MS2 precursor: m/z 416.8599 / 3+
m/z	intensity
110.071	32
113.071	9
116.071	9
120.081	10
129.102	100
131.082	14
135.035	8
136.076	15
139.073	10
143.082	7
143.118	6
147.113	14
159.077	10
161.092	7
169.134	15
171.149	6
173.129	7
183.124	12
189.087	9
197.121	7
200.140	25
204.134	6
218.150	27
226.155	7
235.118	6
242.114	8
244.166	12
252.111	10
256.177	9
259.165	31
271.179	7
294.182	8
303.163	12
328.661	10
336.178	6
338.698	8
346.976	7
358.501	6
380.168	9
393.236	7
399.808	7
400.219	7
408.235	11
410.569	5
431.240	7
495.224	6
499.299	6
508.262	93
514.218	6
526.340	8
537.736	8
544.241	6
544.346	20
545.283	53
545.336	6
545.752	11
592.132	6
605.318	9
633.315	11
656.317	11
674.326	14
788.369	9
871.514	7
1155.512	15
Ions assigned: 147.113 y1, 294.182 y2, 431.240 y3, 545.283 y5, 674.326 y6, 788.369 y7, 495.224 y9++, 545.752 y10++, 159.077 b2, 129.102 y1-H2O, 656.317 y6-H2O, 328.661 y6-H2O++, 242.114 b3-H2O, 131.082 a2, 252.111 int(GGH), 110.071 Imm-H, 120.081 Imm-F
Suggested sequence: GTTSNNEGGHFK
Estimated confidence: high
Mods: none | Monoisotopic mass: 1247.5531 Da | Error: +3.8 ppm | Explained intensity: 38% | Protein: Cytokine receptor-like factor 3 (CRLF3, Q8IUI8) | Residues: 390-401 | Protein's organism: Homo sapiens

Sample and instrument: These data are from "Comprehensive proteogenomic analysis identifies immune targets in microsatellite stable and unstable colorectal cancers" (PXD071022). The biological source of the sample is Homo sapiens. The sample: material: primary tumor tissue (colon); clinical group: colorectal adenocarcinoma; extract: HLA class I peptides (W6/32 immunoprecipitation). The peptides under study were measured in the absence of a protease digestion step. The data come from Orbitrap Ascend.